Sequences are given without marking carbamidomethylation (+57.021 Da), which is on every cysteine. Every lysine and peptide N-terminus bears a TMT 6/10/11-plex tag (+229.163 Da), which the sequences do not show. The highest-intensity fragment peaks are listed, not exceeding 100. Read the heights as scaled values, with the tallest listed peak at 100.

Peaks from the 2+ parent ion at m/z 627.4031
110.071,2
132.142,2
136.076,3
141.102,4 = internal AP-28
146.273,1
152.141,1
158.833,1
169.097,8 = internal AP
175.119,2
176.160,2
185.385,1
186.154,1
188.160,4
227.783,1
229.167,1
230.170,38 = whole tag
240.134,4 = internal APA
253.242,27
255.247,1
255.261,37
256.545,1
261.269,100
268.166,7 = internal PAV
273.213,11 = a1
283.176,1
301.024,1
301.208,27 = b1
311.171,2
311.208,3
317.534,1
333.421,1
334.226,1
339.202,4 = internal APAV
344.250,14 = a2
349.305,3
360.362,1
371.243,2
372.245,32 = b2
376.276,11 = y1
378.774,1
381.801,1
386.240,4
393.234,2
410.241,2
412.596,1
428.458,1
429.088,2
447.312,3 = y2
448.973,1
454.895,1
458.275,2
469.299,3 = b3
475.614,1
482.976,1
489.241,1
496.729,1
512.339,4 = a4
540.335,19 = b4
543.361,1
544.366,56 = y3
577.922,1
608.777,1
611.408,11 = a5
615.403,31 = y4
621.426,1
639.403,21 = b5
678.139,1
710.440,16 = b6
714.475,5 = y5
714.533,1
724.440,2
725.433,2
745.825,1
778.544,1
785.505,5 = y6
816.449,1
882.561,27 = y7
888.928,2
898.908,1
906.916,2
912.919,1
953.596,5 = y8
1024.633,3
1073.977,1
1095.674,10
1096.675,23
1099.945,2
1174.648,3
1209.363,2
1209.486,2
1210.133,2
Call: AAPAVAPAK (prob. 0.99)
Molecular formula: C52[13C]8H102N12[15N]2O14
Precursor error: +0.6 ppm
Matched intensity: 55%
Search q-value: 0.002
Cleavage: one end was not made by the enzyme

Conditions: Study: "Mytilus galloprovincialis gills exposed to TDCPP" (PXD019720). Sample source (organism): Mytilus galloprovincialis. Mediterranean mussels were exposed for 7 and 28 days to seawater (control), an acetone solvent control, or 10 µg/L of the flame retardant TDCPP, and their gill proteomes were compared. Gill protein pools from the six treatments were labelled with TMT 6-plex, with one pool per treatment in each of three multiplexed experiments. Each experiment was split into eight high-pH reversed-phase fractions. The sample: run type: fraction series; material: gills; mixed conditions: control, solvent control (acetone) and TDCPP 10 µg/L at 7 and 28 days; extract: high pH reversed-phase peptide fraction; fraction: fraction 6. The digesting enzyme was trypsin. MS instrument: LTQ Orbitrap Elite.